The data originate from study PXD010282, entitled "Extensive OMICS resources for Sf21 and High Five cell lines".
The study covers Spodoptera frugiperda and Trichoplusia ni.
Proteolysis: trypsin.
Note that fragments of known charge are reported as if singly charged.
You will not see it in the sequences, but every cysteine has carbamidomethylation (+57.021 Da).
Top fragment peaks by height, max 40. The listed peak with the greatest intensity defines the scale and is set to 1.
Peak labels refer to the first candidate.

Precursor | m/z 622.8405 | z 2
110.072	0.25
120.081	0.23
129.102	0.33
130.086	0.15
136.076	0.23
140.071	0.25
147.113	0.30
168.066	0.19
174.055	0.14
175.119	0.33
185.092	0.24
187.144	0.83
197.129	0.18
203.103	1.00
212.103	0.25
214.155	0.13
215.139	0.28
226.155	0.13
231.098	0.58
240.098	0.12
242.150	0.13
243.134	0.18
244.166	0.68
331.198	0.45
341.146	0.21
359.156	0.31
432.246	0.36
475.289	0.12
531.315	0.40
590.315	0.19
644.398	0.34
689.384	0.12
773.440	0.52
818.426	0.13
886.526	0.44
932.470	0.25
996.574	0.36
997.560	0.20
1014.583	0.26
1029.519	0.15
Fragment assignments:
129.102,y1-H2O
130.086,y1-NH3
147.113,y1
185.092,internal SP
203.103,a2
214.155,internal QL-CO
215.139,internal LE-CO
226.155,y2-H2O
231.098,b2
242.150,internal QL
243.134,internal LE
244.166,y2
331.198,y3
341.146,b3-H2O
359.156,b3
432.246,y4
531.315,y5
644.398,y6
773.440,y7
886.526,y8
996.574,y9-H2O
997.560,y9-NH3
1014.583,y9
Call: TEQLEIVTSPK [99%]
Calculated monoisotopic mass: 1243.6660 Da; Mass error: +0.4 ppm; Cleavages seen: 9 of 10; Measured neutral mass: 1243.666 Da; Order not fixed by the main ion series: T1-E2